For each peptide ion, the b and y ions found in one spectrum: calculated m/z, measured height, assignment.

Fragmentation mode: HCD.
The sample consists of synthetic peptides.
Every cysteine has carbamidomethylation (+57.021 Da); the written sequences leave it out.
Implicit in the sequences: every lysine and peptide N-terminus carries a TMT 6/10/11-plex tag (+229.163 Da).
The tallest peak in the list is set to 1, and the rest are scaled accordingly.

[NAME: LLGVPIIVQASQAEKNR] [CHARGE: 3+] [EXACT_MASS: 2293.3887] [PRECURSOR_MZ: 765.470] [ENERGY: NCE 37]
# mz	intensity	Annotation
1682.975	0.110	y13
1585.922	0.010	y12
1472.838	0.060	y11
1359.754	0.130	y10
1260.686	0.160	y9
1162.776	0.010	b9
1132.627	0.170	y8
1061.590	0.170	y7
1060.646	0.060	b16^2
1034.718	0.070	b8
976.578	0.140	y16^2
974.558	0.050	y6
935.649	0.170	b7
920.036	0.120	y15^2
891.525	0.040	y14^2
846.500	0.090	y5
841.991	0.580	y13^2
822.565	0.460	b6
793.465	0.020	y12^2
775.462	0.040	y4
736.923	0.100	y11^2
709.481	0.030	b5
680.381	0.130	y10^2
646.420	0.060	y3
630.847	0.100	y9^2
612.428	1.000	b4
566.817	0.060	y8^2
531.299	0.050	y7^2
513.360	0.490	b3
487.783	0.020	y6^2
456.338	0.200	b2
423.753	0.030	y5^2
388.235	0.020	y4^2
343.254	0.380	b1
323.714	0.110	y3^2
289.162	0.030	y2
175.119	0.130	y1

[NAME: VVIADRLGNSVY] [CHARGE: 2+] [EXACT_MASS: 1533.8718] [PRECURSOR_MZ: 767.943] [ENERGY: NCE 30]
# mz	intensity	Annotation
1206.648	0.428	y11
1107.579	0.286	y10
994.495	0.143	y9
808.431	0.428	y7
727.455	0.428	b5
677.406	0.714	b11^2
627.872	0.428	b10^2
541.391	0.286	b3
442.282	0.143	b6^2
428.307	0.571	b2
329.239	1.000	b1

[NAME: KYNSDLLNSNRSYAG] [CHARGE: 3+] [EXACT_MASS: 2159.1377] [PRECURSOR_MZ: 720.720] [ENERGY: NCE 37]
# mz	intensity	Annotation
1573.724	0.020	y14
1410.661	0.020	y13
1296.618	0.030	y12
1209.586	0.020	y11
1179.677	0.020	b6
1094.559	0.170	y10
1066.593	0.050	b5
981.475	0.110	y9
868.391	0.150	y8
864.534	0.010	b3
804.443	0.040	b10^2
754.348	0.070	y7
747.422	0.040	b9^2
703.906	0.120	b8^2
667.316	0.030	y6
646.884	0.180	b7^2
590.342	0.270	b6^2
587.428	0.040	b1
553.273	0.030	y5
533.800	1.000	b5^2
476.287	0.040	b4^2
432.771	0.100	b3^2
375.749	0.040	b2^2
294.218	0.080	b1^2
147.076	0.030	y2

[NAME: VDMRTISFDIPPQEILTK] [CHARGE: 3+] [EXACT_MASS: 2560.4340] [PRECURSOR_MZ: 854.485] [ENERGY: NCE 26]
# mz	intensity	Annotation
1407.750	0.130	b10
1294.666	0.060	b9
1267.782	0.090	y9
1154.698	0.130	y8
1059.595	0.120	y16^2
1057.646	0.120	y7
1043.066	0.040	b16^2
986.524	0.070	b15^2
960.593	0.020	y6
929.982	0.110	b14^2
865.461	0.070	b13^2
832.534	0.050	y5
801.432	0.030	b12^2
752.905	0.240	b11^2
704.379	0.360	b10^2
703.492	0.060	y4
647.837	0.630	b9^2
590.407	0.130	y3
577.853	1.000	y8^2
529.326	0.050	y7^2
477.323	0.100	y2
444.266	0.150	b2
376.276	0.040	y1
329.239	0.020	b1

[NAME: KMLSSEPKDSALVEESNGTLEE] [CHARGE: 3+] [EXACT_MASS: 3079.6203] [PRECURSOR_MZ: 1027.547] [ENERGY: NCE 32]
# mz	intensity	Annotation
1346.228	0.227	b19^2
1295.704	0.120	b18^2
1267.193	0.240	b17^2
1210.172	0.333	b16^2
1166.656	0.640	b15^2
1134.659	0.227	b6
1102.134	0.640	b14^2
1037.613	0.813	b13^2
988.079	1.000	b12^2
931.537	0.600	b11^2
896.018	0.187	b10^2
852.502	1.000	b9^2
831.553	0.080	b3
794.989	0.133	b8^2
587.428	0.107	b1
567.833	0.467	b6^2
459.796	0.107	b4^2
416.280	0.067	b3^2
390.187	0.093	y3
294.218	0.053	b1^2
277.103	0.200	y2
148.060	0.067	y1

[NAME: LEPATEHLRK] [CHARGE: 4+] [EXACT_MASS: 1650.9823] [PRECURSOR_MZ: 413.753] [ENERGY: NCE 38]
# mz	intensity	Annotation
640.387	0.050	b4
590.854	0.190	y8^2
569.350	0.040	b3
542.327	0.410	y7^2
506.809	0.680	y6^2
472.297	1.000	b2
456.285	0.220	y5^2
394.238	0.020	y8^3
391.764	0.240	y4^2
376.276	0.170	y1
343.254	0.610	b1
323.234	0.050	y3^2
266.692	0.020	y2^2
261.511	0.020	y4^3

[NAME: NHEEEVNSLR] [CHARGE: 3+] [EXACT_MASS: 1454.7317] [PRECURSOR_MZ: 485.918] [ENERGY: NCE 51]
# mz	intensity	Annotation
846.432	0.010	y7
739.357	0.010	b4
717.389	0.020	y6
610.315	0.050	b3
588.346	0.040	y5
489.278	0.090	y4
481.272	0.330	b2
434.704	0.010	b5^2
375.235	0.060	y3
370.182	0.040	b4^2
344.213	1.000	b1
305.661	0.110	b3^2
288.203	0.040	y2
241.140	0.170	b2^2
175.119	0.320	y1

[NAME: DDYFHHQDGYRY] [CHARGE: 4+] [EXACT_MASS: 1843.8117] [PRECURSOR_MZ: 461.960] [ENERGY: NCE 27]
# mz	intensity	Annotation
938.411	0.110	y7
907.415	0.200	b5
801.353	0.110	y6
770.356	0.110	b4
693.305	0.010	y10^2
673.294	0.190	y5
672.794	0.030	b9^2
644.283	0.020	b8^2
623.287	0.470	b3
611.773	0.230	y9^2
586.770	0.030	b7^2
558.267	0.370	y4
555.253	0.010	b11^3
538.239	0.500	y8^2
522.740	0.130	b6^2
501.246	0.100	y3
500.881	0.020	y11^3
469.709	0.190	y7^2
462.539	0.120	y10^3
460.224	1.000	b2
454.211	0.060	b5^2
448.865	0.040	b9^3
429.858	0.210	b8^3
408.184	0.050	y9^3
391.516	0.030	b7^3
359.162	0.030	y8^3
348.829	0.020	b6^3
345.197	0.090	b1
338.182	0.080	y2
182.081	0.020	y1

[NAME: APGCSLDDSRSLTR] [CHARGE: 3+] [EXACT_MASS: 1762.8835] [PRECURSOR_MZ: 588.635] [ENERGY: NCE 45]
# mz	intensity	Annotation
930.455	0.070	b7
834.443	0.030	y7
815.428	0.010	b6
732.349	0.190	y13^2
719.416	0.080	y6
688.327	0.020	b11^2
683.823	0.050	y12^2
655.312	0.020	y11^2
644.811	0.020	b10^2
615.312	0.230	b4
575.297	0.020	y10^2
476.283	0.470	y4
475.239	0.020	y8^2
455.282	0.360	b3
417.725	0.230	y7^2
398.260	0.050	b2
389.251	0.090	y3
360.212	1.000	y6^2
316.696	0.040	y5^2
301.207	0.750	b1
276.167	0.140	y2
175.119	0.770	y1

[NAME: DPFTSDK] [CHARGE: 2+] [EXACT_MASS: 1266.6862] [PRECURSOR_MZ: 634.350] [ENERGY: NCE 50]
# mz	intensity	Annotation
923.504	0.040	y6
892.425	0.010	b6
826.451	0.020	y5
690.366	0.010	b4
679.382	0.060	y4
589.318	0.050	b3
578.335	0.080	y3
491.303	0.060	y2
442.250	0.080	b2
376.276	0.460	y1
345.197	1.000	b1